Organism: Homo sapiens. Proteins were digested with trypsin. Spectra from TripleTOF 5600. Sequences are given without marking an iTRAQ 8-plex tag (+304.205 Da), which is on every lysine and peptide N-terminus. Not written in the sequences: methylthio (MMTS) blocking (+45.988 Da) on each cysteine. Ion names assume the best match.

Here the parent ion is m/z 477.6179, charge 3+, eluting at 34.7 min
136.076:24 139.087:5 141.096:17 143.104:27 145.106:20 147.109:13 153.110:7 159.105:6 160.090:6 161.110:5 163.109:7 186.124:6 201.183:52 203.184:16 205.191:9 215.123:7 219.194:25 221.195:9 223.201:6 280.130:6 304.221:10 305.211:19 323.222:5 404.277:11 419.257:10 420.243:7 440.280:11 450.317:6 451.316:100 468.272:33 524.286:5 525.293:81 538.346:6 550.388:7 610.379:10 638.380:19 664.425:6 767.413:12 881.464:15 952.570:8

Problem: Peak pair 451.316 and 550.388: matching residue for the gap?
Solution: The step is 99.072; valine (V) has residue mass 99.068 and matches it.

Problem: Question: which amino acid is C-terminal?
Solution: Lysine [K].

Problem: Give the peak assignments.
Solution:
- imm. Y, 136.076
- tag ion, 305.211
- a1, 440.280
- y1, 451.316
- b1, 468.272
- b2, 525.293
- y2, 550.388
- a3, 610.379
- b3, 638.380
- y3, 664.425
- b4, 767.413
- b5, 881.464

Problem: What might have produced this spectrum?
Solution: {"YGIENVK": 0.99}

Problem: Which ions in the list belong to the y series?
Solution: y1, y2 and y3.

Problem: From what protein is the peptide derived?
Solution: Glutathione reductase, mitochondrial (GSR, P00390), residues 435 to 441.